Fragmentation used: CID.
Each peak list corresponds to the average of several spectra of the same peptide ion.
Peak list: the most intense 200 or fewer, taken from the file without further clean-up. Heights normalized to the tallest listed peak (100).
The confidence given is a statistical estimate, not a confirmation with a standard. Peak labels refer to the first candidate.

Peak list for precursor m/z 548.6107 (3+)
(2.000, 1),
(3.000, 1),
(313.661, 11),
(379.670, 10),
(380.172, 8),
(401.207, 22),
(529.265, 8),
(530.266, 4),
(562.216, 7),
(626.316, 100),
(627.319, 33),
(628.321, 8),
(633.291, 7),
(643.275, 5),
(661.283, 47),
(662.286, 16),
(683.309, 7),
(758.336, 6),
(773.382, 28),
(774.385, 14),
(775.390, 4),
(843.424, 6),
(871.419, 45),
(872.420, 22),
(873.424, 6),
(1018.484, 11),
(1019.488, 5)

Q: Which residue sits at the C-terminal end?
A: The residue is arginine (R).

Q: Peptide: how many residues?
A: Residues: 14.

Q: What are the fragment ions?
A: y5 626.316 | b6 661.283 | b8 871.419 | y5+i 627.319 | y6 773.382 | y3 401.207 | b8+i 872.420 | b6+i 662.286 | y6+i 774.385 | b9 1018.484 | y5^2 313.661 | b7^2 379.670 | y5+2i 628.321 | b7^2+i 380.172 | y4 529.265 | b5 562.216 | a6 633.291 | a8 843.424 | b8+2i 873.424 | b7 758.336 | b9+i 1019.488 | b6-H2O 643.275 | y4+i 530.266 | y6+2i 775.390

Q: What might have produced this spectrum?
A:
* PDHPDVPIFPQPER (99%)

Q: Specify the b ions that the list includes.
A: b5, b6, b7, b8 and b9.